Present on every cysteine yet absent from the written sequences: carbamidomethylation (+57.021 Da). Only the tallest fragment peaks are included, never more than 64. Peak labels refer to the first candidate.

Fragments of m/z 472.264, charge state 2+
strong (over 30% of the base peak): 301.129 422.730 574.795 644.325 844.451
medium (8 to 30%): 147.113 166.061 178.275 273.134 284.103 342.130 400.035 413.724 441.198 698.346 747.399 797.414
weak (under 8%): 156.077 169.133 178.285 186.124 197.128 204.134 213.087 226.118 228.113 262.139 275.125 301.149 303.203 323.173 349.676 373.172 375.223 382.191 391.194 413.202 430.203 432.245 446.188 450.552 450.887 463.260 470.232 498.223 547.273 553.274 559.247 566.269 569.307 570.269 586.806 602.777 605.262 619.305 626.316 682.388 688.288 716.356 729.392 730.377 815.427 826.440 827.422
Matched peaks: 147.113 = y1 +K, 262.139 = y2 +D, 375.223 = y3 +I, 747.399 = y6 +SRE, 844.451 = y7 +P, 422.730 = y7^2+, 197.128 = b2 +VP, 569.307 = b5 +SRE, 682.388 = b6 +I, 797.414 = b7 +D, 729.392 = y6-H2O, 730.377 = y6-NH3, 826.440 = y7-H2O, 827.422 = y7-NH3, 413.724 = y7-H2O^2+, 169.133 = a2, 463.260 = p-H2O^2+, 470.232 = internal PSRE, 698.346 = internal PSREID
Best hit: VPSREIDK
P(correct): 65%
Runners-up: something else, probability 35%
Observed mass: 942.513 Da
Another precursor seems to contribute: YHPDEVGK, 2+, precursor 472.73. Ions: 204.134 = y2, 301.129 = b2, 303.203 = y3, 432.245 = y4, 547.273 = y5, 644.325 = y6

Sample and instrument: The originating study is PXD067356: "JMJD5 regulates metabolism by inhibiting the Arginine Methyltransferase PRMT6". Organisms in this study: Homo sapiens and Mus musculus. The sample: genotype: JMJD5 wild type. Digestion was done with trypsin. Acquisition details: instrument Orbitrap Fusion Lumos, fragmentation HCD.